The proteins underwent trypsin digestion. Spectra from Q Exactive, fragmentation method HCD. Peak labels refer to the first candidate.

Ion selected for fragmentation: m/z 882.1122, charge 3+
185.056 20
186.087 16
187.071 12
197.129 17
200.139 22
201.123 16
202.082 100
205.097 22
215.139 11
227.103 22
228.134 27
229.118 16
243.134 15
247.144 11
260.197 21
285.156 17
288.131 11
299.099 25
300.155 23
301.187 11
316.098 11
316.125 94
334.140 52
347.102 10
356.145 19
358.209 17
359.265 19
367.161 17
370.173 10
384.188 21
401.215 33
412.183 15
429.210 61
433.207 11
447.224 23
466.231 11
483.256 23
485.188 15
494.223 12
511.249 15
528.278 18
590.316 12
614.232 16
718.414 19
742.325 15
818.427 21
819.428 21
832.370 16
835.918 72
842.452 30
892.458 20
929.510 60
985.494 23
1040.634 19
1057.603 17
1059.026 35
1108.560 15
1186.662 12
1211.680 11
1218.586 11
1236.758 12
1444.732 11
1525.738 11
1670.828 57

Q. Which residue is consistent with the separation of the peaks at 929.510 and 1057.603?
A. That is a gap of 128.093, so it matches lysine (K) (residue mass 128.095).

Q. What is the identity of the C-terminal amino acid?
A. Lysine (K).

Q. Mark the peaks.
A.
  185.056 b2-17
  187.071 int. GE
  200.139 int. NL-28
  202.082 b2
  205.097 int. FG
  215.139 int. EL-28
  227.103 int. PE
  228.134 int. NL
  243.134 int. EL
  247.144 int. VF
  260.197 y2
  288.131 a3
  299.099 b3-17
  300.155 int. GEL
  316.125 b3
  334.140 int. FGE
  356.145 int. PEE
  359.265 y3
  401.215 a4
  412.183 b4-17
  429.210 b4
  433.207 int. VFGE
  447.224 int. FGEL
  485.188 int. PEEE
  511.249 b5-17
  528.278 b5
  614.232 int. PEEEE
  718.414 y6
  742.325 int. PEEEEK
  835.918 y14^2
  892.458 y15^2
  929.510 y8
  985.494 y17^2
  1057.603 y9
  1059.026 y18^2
  1108.560 y19^2
  1444.732 y12
  1670.828 y14

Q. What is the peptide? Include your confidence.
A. SNNLVFGELPEEEEKPNPFDVLK [99%]
Probable second peptide in the scan: ILC[Carbamidomethyl]C[Carbamidomethyl]DAVMDC[Carbamidomethyl]ALDADVIDSQVEK, charge 3, m/z 880.73; its peaks: y5 590.316, y7 818.427, b7 832.370, y11 1218.586